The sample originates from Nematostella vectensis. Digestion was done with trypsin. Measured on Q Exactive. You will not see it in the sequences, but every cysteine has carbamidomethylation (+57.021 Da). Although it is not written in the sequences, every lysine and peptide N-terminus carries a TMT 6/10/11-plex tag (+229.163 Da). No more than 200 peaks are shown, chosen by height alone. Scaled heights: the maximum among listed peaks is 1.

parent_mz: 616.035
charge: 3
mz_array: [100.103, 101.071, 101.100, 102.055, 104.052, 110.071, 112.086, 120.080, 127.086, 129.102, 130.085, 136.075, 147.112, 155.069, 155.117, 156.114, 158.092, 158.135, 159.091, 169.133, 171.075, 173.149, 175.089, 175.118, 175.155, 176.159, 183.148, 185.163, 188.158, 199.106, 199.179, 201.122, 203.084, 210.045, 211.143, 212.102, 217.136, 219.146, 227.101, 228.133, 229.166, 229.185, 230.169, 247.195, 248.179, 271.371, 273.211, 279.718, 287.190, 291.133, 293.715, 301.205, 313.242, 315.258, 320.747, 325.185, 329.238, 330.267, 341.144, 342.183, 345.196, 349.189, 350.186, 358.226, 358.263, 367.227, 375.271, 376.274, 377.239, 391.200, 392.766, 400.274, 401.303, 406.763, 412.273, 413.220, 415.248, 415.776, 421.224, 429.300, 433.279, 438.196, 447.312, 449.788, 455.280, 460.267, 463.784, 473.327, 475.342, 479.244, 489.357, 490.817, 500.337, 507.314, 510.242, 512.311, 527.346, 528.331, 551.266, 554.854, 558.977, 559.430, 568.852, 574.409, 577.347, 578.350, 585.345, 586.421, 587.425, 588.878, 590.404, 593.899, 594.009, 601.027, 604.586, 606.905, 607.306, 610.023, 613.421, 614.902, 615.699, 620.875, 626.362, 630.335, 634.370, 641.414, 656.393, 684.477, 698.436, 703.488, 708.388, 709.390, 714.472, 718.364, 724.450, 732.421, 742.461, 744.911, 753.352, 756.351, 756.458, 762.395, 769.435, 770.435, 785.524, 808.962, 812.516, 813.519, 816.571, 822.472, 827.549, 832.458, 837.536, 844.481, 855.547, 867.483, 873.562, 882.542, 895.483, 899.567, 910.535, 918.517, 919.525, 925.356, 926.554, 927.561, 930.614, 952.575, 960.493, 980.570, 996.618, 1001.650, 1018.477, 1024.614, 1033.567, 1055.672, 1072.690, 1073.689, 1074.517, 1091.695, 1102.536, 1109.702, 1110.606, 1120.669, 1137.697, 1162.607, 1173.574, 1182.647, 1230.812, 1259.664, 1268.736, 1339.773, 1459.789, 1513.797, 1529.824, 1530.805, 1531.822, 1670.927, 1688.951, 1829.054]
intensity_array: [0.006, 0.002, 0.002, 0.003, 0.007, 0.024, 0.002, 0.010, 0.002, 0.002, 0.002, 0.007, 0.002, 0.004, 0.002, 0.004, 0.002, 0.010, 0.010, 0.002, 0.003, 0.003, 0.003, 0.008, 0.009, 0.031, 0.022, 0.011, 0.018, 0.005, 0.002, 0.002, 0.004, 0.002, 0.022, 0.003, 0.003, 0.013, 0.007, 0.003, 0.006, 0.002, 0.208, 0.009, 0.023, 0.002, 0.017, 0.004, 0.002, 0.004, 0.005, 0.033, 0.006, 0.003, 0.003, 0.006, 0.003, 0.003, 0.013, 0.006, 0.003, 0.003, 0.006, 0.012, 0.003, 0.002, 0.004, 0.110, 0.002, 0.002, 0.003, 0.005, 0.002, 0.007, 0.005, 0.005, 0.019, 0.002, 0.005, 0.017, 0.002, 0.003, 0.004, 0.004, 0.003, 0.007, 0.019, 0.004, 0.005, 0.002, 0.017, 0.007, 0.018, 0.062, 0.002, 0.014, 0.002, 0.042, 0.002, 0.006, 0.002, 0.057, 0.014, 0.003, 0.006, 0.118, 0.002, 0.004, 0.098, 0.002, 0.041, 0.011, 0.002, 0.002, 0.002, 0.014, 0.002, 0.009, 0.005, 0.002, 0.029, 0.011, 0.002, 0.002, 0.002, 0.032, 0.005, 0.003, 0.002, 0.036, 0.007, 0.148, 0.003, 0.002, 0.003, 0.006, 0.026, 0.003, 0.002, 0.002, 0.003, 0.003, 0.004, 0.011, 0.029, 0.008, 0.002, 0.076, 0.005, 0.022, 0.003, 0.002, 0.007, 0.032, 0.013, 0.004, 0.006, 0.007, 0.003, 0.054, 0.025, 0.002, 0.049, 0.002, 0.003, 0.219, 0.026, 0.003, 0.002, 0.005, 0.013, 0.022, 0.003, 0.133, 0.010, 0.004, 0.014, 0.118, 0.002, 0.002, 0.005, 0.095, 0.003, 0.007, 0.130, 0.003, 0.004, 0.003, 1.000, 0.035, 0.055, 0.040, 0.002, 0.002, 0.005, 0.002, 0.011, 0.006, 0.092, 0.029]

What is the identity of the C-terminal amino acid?
K (lysine).

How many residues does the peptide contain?
It contains 10 residues.

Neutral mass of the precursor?
That works out to 1845.083 Da: (m/z − 1.00728) × 3.

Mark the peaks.
376.274 y_1 +K, 507.314 y_2 +M, 578.350 y_3 +A, 709.390 y_4 +M, 822.472 y_5 +L, 919.525 y_6 +P, 460.267 y_6^2+, 1033.567 y_7 +N, 345.196 y_7^3+, 1162.607 y_8 +E, 1259.664 y_9 +P, 630.335 y_9^2+, 587.425 b_1 +K, 684.477 b_2 +P, 813.519 b_3 +E, 927.561 b_4 +N, 1024.614 b_5 +P, 1137.697 b_6 +L, 1268.736 b_7 +M, 1339.773 b_8 +A, 358.263 y_1-H2O, 910.535 b_4-NH3, 455.280 b_4-H2O^2+, 1120.669 b_6-NH3, 626.362 b_7-NH3^2+, 559.430 a_1, 785.524 a_3, 899.567 a_4, 996.618 a_5, 1109.702 a_6, 610.023 precursor-H2O^3+, 325.185 int. NPL, 341.144 int. PEN, 342.183 int. PLM, 413.220 int. PLMA, 438.196 int. PENP, 102.055 E immonium, 104.052 M immonium, 230.169 intact tag

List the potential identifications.
KPENPLMAMK
Est. probability: 99%